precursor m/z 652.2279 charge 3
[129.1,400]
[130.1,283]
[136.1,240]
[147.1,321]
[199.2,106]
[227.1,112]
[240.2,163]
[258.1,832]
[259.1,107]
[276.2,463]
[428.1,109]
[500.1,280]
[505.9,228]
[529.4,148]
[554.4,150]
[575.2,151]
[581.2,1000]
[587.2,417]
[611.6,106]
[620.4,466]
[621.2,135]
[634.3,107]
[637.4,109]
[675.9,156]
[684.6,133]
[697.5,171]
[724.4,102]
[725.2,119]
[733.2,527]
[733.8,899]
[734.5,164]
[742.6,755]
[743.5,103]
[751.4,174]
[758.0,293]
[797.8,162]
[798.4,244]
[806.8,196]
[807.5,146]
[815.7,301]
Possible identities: unknown
Observed mass: 1953.662 Da

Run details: The sample analysed here came from Mus musculus. The spectra were recorded on Orbitrap Fusion Lumos. Fragment m/z values are accurate only to about 0.5.